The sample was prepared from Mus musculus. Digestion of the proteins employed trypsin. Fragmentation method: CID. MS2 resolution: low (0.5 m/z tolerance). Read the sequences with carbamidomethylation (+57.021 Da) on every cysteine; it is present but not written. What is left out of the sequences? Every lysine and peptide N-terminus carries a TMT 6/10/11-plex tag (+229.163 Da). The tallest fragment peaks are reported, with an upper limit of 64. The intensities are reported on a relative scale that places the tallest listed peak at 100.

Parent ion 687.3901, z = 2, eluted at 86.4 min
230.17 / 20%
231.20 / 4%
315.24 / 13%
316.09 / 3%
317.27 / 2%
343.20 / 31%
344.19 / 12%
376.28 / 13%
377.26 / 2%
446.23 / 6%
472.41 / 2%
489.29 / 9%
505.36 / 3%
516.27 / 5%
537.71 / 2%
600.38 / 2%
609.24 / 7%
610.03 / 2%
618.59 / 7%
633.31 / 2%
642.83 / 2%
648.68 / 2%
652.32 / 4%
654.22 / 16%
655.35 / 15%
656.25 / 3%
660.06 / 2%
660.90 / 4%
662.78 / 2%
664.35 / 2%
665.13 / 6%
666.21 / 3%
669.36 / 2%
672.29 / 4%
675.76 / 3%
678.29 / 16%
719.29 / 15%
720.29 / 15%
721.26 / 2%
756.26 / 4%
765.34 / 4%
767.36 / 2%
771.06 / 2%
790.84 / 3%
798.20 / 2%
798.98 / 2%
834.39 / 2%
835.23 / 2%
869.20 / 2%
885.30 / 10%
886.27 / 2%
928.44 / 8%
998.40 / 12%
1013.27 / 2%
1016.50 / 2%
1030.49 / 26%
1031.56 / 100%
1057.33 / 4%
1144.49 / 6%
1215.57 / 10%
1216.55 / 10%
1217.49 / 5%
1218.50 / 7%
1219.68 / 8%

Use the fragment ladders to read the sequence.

The precursor ion at m/z 687.3901 carries charge 2+, so its neutral mass is 1372.766 Da.

We read the y series from the C-terminus, starting from water plus a proton (19.018):
y1 376.28: +357.26 = K(+229.16)
y2 489.29: +113.01 = L/I
y4 765.34: +276.05 = maybe E + F, or E + M(+15.99), or L/I + Y; order not shown
y5 928.44: +163.10 = Y
Remaining mass between the last y ion and MH+: 445.33 = maybe D + T, or E + S, after taking off the terminal +229.16; order not shown

Starting from a proton (1.007), the b series reads from the N-terminus:
b2 446.23: +445.22 = maybe D + T, or E + S, after taking off the terminal +229.16; order not shown
b3 609.24: +163.01 = Y
b4 756.26: +147.02 = F
b5 885.30: +129.04 = E
b6 998.40: +113.10 = L/I
Spacing between the final b ion and MH+ minus water: 357.36 = K(+229.16)

These steps get as far as {445.22}YFELK, leaving the gaps open. L stands for leucine or isoleucine, which have the same mass.

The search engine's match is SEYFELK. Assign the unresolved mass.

445.22: (+229.16)-SE, 445.238 by calculation
The whole peptide comes to 1372.764 Da, against 1372.766 measured.

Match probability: 99%
Assignments:
678.29 → precursor-H2O++
376.28 → y1
998.40 → b6
885.30 → b5
489.29 → y2
928.44 → y5
609.24 → b3
446.23 → b2
765.34 → y4
756.26 → b4
886.27 → b5 13C
377.26 → y1 13C
600.38 → y3-H2O